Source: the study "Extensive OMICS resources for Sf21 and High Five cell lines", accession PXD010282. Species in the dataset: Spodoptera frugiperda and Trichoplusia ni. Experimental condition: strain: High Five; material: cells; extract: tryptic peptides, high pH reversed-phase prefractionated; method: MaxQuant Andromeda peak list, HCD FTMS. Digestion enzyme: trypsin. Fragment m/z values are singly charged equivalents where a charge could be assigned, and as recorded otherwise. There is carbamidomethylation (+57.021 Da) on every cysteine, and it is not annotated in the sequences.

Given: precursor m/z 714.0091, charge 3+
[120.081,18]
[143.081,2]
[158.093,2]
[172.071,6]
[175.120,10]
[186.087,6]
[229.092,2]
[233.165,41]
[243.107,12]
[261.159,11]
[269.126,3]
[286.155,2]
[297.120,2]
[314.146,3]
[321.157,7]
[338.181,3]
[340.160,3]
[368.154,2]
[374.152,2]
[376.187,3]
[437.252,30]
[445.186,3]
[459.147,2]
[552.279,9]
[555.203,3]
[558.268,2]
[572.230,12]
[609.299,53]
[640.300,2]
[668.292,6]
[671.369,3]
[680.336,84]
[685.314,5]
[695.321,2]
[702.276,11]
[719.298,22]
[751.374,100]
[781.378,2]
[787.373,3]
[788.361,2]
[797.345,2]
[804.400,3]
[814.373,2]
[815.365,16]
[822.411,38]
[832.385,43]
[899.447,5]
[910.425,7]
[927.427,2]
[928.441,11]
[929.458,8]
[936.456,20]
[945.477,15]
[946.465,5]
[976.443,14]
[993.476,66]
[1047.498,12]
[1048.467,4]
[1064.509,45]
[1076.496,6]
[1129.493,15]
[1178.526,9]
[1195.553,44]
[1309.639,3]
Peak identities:
y1: 175.120
y2: 338.181
y3: 437.252
y4: 552.279
y5: 609.299
y6: 680.336
y7: 751.374
y8: 822.411
y9: 936.456
y10: 993.476
y11: 1064.509
y12: 1195.553
b2: 261.159
b3: 376.187
b7: 719.298
b8: 832.385
b9: 945.477
y1-NH3: 158.093
y2-NH3: 321.157
y8-H2O: 804.400
y10-NH3: 976.443
y12-NH3: 1178.526
b7-NH3: 702.276
b8-H2O: 814.373
b8-NH3: 815.365
b9-NH3: 928.441
a2: 233.165
internal-AA: 143.081
internal-GN: 172.071
internal-NA: 186.087
internal-GGN: 229.092
internal-AGN: 243.107
internal-AGNA: 314.146
internal-MAGN: 374.152
imm F: 120.081
Possible identities:
* FIDDGGNLLMAGNAAAGDVYR (prob. 99%)
Modifications: none
Monoisotopic mass: 2139.0055 Da
Mass error: -0.0 ppm
Matched intensity: 86%
Cleavages seen: 16 of 20
Measured neutral mass: 2139.005 Da
Order not fixed by the main ion series: F1-I2, D4-N7